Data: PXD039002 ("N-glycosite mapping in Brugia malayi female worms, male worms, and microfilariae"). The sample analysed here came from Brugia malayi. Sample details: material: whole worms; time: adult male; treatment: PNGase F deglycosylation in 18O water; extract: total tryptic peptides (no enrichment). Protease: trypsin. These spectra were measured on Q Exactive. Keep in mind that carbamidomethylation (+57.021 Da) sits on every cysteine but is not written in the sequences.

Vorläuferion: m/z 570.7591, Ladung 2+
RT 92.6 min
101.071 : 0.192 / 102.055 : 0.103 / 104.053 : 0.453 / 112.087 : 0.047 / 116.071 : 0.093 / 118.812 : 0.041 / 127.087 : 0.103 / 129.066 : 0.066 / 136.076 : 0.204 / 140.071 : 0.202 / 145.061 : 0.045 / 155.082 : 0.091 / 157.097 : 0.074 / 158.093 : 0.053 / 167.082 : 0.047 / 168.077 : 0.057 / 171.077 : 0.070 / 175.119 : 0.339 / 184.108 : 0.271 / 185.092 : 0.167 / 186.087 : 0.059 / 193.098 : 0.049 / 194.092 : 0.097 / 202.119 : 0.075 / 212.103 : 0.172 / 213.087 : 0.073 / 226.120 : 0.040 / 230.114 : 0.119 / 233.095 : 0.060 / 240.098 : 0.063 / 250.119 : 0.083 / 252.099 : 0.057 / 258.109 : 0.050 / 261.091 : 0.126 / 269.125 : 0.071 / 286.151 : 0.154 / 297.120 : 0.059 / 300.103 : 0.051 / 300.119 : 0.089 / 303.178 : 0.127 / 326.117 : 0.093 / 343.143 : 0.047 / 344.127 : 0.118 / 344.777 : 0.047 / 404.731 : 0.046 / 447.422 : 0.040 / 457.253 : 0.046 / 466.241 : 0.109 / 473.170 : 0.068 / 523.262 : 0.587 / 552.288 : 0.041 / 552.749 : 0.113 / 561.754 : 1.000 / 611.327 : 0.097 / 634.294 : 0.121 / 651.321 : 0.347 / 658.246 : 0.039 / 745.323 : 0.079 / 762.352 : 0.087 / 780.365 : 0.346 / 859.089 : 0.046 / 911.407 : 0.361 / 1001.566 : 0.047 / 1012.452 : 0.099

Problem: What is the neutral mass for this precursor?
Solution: Multiplying (m/z − 1.00728) by 2 gives a neutral mass of 1139.504 Da.

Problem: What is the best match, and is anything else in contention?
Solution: QTMEQGYQR - firm, 99%

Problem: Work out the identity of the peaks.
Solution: 101.07 a1, 102.06 immonium E, 104.05 immonium M, 112.09 immonium R-17, 136.08 immonium Y, 158.09 y1-17, 175.12 y1, 186.09 int QG, 202.12 a2, 212.10 b2-18, 213.09 b2-17, 230.11 b2, 233.10 int TM, 240.10 int EQ-18, 258.11 int EQ, 261.09 int ME, 286.15 y2-17, 303.18 y2, 343.14 b3-18, 344.13 b3-17, 466.24 y3, 473.17 b4-17, 523.26 y4, 561.75 parent-18(2+), 634.29 y5-17, 651.32 y5, 658.25 b6-17, 762.35 y6-18, 780.37 y6, 911.41 y7, 1012.45 y8

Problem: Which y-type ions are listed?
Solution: y1, y2, y3, y4, y5, y6, y7 and y8.